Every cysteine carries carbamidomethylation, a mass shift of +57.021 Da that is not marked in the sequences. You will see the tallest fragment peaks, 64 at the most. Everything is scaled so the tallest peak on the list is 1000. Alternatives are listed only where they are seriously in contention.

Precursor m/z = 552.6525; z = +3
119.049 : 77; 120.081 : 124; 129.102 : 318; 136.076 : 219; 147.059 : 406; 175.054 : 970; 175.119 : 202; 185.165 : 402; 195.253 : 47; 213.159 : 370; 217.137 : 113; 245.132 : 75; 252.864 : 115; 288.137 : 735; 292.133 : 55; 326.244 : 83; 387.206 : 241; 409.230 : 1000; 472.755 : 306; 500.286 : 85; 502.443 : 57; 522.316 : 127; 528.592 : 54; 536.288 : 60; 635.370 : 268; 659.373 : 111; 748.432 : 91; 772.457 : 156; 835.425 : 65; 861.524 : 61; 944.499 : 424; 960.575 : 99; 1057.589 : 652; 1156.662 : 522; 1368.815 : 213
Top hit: (carb)-MLVLVLGDLHIPHR (confidence 0.90)
Modifications: carbamylation on the N-terminus
Explained intensity: 82%
Cleavages seen: 11 of 13
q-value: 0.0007
Protein: Vacuolar protein sorting-associated protein 29 (NEMVEDRAFT_v1g182326, A7RV73)
Assigned peaks: 175.119 is y1 | 409.230 is y3 | 522.316 is y4 | 659.373 is y5 | 772.457 is y6 | 944.499 is y8 | 472.755 is y8^2 | 1057.589 is y9 | 1156.662 is y10 | 635.370 is y11^2 | 1368.815 is y12 | 175.054 is b1 | 288.137 is b2 | 387.206 is b3 | 500.286 is b4 | 147.059 is a1 | 185.165 is int(LV-CO) | 213.159 is int(LV) | 326.244 is int(LVL)

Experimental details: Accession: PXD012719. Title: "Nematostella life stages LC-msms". The sample comes from Nematostella vectensis. Protease: trypsin. The spectra were recorded on Q Exactive. Processing: isotope clusters collapsed and converted to charge 1; other peaks left as measured.